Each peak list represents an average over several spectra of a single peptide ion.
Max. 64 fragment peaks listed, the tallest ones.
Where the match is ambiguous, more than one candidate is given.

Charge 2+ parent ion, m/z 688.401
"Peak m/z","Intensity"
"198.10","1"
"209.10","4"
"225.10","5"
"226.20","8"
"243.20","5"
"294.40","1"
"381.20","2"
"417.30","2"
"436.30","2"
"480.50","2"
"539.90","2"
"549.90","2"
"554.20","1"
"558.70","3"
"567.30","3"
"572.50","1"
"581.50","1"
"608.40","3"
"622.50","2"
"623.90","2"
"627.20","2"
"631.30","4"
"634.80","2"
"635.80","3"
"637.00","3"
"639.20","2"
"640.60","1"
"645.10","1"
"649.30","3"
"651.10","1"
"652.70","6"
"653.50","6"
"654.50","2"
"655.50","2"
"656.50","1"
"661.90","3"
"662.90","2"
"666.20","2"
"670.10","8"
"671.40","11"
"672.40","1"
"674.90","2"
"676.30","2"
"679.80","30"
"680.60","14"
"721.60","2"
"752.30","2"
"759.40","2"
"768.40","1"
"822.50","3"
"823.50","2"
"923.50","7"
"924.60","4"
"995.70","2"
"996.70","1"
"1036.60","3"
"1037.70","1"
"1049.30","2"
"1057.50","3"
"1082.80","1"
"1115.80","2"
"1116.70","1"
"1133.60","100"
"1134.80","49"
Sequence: NKPITTLQVSFK
P(correct): 99%
PTMs: none
Molecular formula: C63H106N16O18
Monoisotopic mass: 1374.7871 Da
Explained intensity: 52%
Protein match: General negative regulator of transcription subunit 1 (not1, P87112)
Residues: 979-990
Residues the ladder does not order: T6-L7, Q8-V9, S10-K12
Annotated peaks: 225.10 = b2-H2O, 226.20 = b2-NH3, 243.20 = b2, 381.20 = y3, 567.30 = y10++, 608.40 = y5, 631.30 = y11++, 679.80 = precursor-H2O++, 822.50 = y7, 823.50 = y7 13C, 923.50 = y8, 924.60 = y8 13C, 995.70 = b9, 996.70 = b9 13C, 1036.60 = y9, 1037.70 = y9 13C, 1115.80 = y10-H2O, 1133.60 = y10

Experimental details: Origin (species): Schizosaccharomyces pombe. The peptide ions were fragmented by CID. Fragment masses are of low resolution, good to about 0.5 m/z.